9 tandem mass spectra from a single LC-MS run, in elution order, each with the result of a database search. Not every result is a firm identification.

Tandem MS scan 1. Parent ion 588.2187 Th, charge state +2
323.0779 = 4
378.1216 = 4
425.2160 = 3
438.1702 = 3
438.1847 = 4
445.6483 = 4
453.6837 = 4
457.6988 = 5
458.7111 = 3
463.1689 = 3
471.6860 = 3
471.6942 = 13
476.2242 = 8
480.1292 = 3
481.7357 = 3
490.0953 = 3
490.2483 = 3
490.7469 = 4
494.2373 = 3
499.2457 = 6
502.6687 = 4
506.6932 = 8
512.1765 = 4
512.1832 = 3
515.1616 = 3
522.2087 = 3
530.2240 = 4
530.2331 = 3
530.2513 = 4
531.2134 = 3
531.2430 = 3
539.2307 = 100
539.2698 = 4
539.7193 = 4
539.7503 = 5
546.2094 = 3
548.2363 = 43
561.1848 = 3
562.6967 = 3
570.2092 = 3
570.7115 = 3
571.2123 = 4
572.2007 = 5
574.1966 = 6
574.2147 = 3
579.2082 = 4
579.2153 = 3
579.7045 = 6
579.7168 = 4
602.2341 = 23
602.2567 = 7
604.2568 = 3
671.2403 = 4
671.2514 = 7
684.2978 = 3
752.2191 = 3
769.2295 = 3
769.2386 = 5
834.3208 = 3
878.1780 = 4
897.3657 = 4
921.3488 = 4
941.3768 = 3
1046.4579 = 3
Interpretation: YSRS[Phospho]PY[Phospho]SR
Match confidence: low, 55%
Next best: YSRSPY[Phospho]S[Phospho]R (very low, 20%); YSRS[Phospho]PYS[Phospho]R (very low, 20%)
The peaks do not settle the modification site.
Observed mass: 1174.423 Da
Fragment ions for the first candidate:
y7-H3PO4^2+	457.6988
y6^2+	463.1689
b4-H3PO4	476.2242
y7^2+	506.6932
parent-H3PO4^2+	539.2307
a4	546.2094
b4	574.1966
parent-H2O^2+	579.2153
parent-NH3^2+	579.7045
parent-H2O^2+ isotope	579.7168
y4	602.2341
b5	671.2514
y5	769.2295

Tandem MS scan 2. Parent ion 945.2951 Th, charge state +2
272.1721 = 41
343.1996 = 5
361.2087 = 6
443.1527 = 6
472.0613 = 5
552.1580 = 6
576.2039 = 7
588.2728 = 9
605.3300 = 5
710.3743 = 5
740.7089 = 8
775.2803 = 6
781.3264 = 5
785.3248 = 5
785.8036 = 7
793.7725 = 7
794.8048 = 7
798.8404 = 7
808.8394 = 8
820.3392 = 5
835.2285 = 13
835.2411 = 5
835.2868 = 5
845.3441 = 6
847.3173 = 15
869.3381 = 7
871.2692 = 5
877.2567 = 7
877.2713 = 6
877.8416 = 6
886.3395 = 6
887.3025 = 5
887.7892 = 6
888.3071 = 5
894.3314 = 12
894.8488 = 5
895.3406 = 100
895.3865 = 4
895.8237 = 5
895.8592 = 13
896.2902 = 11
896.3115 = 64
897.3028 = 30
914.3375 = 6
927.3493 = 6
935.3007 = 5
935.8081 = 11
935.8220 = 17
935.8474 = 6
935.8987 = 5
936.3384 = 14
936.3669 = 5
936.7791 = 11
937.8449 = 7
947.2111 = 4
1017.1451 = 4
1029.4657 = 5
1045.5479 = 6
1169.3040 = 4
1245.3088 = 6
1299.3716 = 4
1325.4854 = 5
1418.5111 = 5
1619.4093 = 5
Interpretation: not identified
Observed mass: 1888.576 Da

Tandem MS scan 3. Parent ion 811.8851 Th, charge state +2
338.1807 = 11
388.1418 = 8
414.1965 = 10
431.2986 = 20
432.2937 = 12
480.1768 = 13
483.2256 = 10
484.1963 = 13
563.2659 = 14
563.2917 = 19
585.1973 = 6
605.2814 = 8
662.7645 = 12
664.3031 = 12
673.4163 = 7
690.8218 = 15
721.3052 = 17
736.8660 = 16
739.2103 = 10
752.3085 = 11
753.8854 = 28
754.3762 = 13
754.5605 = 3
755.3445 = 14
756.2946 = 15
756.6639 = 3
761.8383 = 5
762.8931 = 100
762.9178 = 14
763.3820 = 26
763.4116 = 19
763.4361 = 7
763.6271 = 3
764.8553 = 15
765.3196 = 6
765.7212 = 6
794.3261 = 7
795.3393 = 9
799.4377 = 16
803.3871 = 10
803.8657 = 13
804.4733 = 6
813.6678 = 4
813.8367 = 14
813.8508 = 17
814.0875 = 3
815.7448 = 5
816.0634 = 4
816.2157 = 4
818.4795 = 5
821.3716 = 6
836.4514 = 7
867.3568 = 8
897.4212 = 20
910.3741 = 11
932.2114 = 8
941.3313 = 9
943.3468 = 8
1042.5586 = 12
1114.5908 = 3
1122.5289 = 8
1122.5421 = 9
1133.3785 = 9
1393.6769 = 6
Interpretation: TQAALSNLTC[Carbamidomethyl]C[Carbamidomethyl]IDR
Match confidence: very low, 35%
Observed mass: 1621.756 Da
Fragment ions:
y4	563.2659
b8	799.4377
parent-NH3^2+	803.3871
y12	1393.6769

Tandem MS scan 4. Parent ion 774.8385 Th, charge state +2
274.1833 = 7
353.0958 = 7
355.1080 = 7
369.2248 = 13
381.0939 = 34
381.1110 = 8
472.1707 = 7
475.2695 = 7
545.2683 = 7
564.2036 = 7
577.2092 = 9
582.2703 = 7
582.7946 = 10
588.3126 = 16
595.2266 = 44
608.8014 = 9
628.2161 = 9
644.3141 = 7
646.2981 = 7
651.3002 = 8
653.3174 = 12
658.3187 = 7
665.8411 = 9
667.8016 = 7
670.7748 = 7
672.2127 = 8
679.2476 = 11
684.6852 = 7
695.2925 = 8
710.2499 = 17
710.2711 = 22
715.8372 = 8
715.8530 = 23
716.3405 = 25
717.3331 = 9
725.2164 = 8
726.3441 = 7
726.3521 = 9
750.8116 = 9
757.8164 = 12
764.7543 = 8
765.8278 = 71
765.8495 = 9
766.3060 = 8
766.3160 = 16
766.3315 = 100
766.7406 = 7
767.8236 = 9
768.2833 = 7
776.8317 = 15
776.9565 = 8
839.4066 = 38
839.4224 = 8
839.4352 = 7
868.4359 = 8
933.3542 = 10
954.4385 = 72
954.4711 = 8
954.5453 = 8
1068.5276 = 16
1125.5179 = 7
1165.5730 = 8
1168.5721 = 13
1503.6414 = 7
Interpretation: unidentified
Observed mass: 1547.662 Da

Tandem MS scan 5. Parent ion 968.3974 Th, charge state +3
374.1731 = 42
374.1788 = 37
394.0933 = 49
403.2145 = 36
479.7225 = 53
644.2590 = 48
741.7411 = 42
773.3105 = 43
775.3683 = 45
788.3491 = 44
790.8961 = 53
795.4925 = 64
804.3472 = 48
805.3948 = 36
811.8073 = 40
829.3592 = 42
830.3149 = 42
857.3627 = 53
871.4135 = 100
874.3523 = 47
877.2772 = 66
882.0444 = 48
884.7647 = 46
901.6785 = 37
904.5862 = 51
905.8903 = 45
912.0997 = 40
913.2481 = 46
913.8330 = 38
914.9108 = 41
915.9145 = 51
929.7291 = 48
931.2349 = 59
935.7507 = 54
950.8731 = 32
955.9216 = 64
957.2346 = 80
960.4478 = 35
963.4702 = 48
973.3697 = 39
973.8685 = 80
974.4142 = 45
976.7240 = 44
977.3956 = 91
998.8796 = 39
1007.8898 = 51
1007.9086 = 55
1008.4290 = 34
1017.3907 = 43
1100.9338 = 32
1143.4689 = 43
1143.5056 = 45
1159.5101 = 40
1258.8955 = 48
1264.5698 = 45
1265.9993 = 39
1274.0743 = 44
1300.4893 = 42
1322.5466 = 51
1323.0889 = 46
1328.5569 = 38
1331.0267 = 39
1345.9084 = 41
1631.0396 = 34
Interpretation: MEIDESNAGSSKEEAGETS[Phospho]PADESGAPK
Match confidence: low, 45%
Next best: MEIDESNAGSSKEEAGET[Phospho]SPADESGAPK (very low, 5%)
The peaks do not settle the modification site.
Observed mass: 2902.170 Da
Fragment ions for the first candidate:
b3	374.1731
y9	871.4135
b17-NH3^2+	874.3523
parent-H3PO4^3+	935.7507
b19-H2O^2+	1007.8898
b10-NH3	1017.3907
b21^2+	1100.9338
y23^2+	1143.4689

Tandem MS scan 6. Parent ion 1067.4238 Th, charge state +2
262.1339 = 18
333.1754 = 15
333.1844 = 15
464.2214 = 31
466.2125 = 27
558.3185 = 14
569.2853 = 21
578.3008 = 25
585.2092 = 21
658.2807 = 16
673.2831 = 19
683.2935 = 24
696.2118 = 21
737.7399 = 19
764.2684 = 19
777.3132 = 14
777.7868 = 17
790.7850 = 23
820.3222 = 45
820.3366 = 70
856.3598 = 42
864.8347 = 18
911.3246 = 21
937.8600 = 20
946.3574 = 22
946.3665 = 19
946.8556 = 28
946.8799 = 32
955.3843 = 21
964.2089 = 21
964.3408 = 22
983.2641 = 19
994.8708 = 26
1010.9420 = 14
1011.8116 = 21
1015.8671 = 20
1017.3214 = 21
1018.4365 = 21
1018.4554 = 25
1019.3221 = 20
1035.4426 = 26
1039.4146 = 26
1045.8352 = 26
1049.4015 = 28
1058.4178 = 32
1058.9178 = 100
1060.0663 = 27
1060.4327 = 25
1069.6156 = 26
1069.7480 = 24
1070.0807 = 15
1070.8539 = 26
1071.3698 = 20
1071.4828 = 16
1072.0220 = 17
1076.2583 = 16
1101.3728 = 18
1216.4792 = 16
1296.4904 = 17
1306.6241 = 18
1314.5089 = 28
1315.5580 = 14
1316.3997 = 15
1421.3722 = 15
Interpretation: LEYNY[Phospho]NSHNVY[Phospho]IMADK
Match confidence: medium, 65%
Next best: LEYNYNS[Phospho]HNVY[Phospho]IMADK (very low, 20%); LEY[Phospho]NYNSHNVY[Phospho]IMADK (very low, 10%)
The peaks do not settle the modification site.
Observed mass: 2132.833 Da
Fragment ions for the first candidate:
y3	333.1754
y4	464.2214
y6	820.3366
y13^2+	864.8347
y14^2+	946.3574
y14^2+ isotope	946.8556
b7	964.3408
parent-H3PO4^2+	1018.4365
parent-H2O^2+	1058.4178
parent-NH3^2+	1058.9178
b10-H2O	1296.4904
b10	1314.5089

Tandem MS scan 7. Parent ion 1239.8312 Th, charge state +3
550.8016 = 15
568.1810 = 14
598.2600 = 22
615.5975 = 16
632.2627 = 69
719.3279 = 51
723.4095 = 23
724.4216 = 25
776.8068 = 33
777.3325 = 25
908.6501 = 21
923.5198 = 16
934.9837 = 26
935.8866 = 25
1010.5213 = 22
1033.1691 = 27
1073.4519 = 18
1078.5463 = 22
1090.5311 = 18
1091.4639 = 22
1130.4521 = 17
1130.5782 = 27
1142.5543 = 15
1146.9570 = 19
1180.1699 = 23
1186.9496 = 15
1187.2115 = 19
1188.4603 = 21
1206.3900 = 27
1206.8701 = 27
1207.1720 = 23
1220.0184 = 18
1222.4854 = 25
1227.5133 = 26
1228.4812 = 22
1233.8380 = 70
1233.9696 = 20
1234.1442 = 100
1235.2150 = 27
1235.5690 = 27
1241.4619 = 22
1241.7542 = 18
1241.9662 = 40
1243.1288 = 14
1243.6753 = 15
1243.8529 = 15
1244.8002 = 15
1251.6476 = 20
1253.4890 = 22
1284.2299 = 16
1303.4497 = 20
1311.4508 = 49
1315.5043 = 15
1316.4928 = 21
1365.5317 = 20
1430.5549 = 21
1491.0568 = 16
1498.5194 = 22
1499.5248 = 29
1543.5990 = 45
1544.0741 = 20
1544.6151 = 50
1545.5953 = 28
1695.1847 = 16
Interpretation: QGSGSSQPMEVQEGY[Phospho]GFGSGDDPY[Phospho]SSAEPHVSGVK
Match confidence: low, 50%
Next best: QGSGSSQPMEVQEGY[Phospho]GFGSGDDPYS[Phospho]SAEPHVSGVK (very low, 5%)
The peaks do not settle the modification site.
Observed mass: 3716.472 Da
Fragment ions for the first candidate:
b7	632.2627
y13^2+	719.3279
y7	723.4095
y10	1010.5213
y22^2+	1186.9496
parent-H3PO4^3+	1207.1720
parent-H2O^3+	1233.8380
parent-NH3^3+	1234.1442
y24^2+	1315.5043
y28^2+	1543.5990

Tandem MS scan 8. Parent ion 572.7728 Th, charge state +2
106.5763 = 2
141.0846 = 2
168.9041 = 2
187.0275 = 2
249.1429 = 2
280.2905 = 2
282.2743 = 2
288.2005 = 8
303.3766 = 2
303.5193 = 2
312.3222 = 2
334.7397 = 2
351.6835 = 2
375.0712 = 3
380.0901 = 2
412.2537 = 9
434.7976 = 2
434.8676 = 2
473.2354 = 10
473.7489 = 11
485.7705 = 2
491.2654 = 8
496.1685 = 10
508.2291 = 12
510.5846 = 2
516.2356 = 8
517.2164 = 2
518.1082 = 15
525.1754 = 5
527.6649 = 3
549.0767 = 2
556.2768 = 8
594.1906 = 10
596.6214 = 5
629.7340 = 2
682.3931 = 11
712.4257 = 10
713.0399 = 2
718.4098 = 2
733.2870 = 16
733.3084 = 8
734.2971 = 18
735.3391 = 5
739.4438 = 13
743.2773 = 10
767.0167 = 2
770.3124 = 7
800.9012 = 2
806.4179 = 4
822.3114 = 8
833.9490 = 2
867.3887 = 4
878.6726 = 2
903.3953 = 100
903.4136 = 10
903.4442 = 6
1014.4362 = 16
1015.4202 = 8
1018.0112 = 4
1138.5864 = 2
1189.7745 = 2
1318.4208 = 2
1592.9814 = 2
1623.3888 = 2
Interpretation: LQGLY[Phospho]DSLR
Match confidence: low, 55%
Observed mass: 1143.531 Da
Fragment ions:
y2	288.2005
b4	412.2537
y4-NH3	473.2354
y8^2+	516.2356
y5	733.2870
b6	770.3124
y7	903.3953
y8-NH3	1014.4362

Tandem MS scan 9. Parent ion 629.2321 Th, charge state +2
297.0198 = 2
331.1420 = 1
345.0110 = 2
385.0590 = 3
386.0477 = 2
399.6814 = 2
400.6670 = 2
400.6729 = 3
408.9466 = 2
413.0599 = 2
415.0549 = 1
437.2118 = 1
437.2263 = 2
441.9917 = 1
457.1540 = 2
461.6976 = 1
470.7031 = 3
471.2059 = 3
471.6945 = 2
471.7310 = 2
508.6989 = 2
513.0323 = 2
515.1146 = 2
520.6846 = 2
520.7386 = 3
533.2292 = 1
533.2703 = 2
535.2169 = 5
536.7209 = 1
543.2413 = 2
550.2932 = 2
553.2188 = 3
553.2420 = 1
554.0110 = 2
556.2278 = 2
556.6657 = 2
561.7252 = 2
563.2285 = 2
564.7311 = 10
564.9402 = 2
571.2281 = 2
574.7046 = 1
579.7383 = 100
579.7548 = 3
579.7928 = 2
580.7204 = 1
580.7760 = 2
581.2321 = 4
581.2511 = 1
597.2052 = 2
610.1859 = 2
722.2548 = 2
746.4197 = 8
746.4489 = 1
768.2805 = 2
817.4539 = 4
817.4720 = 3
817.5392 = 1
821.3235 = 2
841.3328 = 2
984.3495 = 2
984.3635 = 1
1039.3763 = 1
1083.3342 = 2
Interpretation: no reliable match
Observed mass: 1256.450 Da

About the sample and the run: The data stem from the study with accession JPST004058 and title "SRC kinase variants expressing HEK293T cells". The sample was prepared from Homo sapiens. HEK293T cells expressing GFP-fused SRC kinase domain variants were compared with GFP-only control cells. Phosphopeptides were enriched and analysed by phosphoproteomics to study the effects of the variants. The sample: strain: HEK293T; material: cell lysate; extract: TiO2 phosphopeptide enrichment. The proteins underwent trypsin digestion.